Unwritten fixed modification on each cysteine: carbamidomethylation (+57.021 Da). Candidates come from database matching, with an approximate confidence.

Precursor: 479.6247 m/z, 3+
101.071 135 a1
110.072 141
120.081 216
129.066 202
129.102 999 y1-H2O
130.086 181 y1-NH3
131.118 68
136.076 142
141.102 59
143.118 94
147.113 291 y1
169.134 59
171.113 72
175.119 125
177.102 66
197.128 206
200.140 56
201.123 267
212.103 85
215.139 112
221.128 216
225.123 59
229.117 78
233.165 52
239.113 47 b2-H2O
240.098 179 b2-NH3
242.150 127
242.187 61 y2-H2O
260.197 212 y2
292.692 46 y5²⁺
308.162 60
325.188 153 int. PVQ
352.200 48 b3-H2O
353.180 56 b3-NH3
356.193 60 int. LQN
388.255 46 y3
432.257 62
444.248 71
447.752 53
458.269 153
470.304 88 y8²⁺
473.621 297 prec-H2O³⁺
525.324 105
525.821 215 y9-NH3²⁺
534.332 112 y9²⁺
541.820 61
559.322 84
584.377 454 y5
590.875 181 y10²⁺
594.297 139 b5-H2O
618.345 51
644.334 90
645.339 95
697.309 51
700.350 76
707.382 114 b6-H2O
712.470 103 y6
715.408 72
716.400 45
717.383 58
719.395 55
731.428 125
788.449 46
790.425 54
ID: QQLQNIKPVQLK
Confidence in the match: 99%
Elemental formula: C64H113N19O18
Calculated mass: 1435.8511 Da
Precursor error: +0.8 ppm
Matched intensity: 52%
Bonds covered: 8 of 11
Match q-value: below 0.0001
Source protein: TOG domain-containing protein (NEMVEDRAFT_v1g183698, A7RZB8)
Protein positions: 202-213
Protein's organism: Nematostella vectensis
Neutral mass: 1435.852 Da
Order not shown by the fragments: N5-I6, P8-V9

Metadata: Sample organism: Nematostella vectensis. Enzyme: trypsin. Instrument = Q Exactive; fragmentation = HCD.